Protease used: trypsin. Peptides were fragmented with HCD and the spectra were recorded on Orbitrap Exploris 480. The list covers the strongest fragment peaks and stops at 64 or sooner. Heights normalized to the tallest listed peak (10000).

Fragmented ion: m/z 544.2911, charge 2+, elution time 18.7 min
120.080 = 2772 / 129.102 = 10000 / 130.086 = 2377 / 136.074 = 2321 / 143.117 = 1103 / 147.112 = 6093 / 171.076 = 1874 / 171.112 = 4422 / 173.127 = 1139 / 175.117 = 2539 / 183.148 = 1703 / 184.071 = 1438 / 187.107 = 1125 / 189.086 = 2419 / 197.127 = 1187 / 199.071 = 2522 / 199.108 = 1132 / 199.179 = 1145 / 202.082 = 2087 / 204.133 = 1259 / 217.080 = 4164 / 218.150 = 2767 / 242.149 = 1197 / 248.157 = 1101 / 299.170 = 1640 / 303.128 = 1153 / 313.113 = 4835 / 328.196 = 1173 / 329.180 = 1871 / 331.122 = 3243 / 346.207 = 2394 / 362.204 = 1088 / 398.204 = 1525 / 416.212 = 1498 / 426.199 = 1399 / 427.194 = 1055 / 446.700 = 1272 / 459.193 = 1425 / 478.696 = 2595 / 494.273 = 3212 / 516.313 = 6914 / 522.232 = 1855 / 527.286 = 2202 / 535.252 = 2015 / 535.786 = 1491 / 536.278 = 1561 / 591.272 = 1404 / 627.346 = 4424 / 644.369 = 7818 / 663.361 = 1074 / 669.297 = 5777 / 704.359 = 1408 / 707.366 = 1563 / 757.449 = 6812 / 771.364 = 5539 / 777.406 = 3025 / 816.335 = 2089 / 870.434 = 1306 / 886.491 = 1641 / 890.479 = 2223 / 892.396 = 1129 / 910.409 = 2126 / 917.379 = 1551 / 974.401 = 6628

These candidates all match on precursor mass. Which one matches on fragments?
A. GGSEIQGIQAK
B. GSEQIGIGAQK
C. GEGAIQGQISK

A = GGSEIQGIQAK. b and y ions matched to peaks: 10 for A, 3 for B and 1 for C.

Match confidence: firm
Annotated peaks: 129.102: y1-H2O; 644.369: y6; 516.313: y5; 757.449: y7; 147.112: y1; 313.113: b4-H2O; 627.346: y6-NH3; 331.122: b4; 218.150: y2; 346.207: y3; 130.086: y1-NH3; 202.082: b3; 329.180: y3-NH3; 886.491: y8; 299.170: internal IQG; 535.786: precursor-NH3++; 184.071: b3-H2O; 426.199: b5-H2O; 870.434: b9; 328.196: y3-H2O; 303.128: a4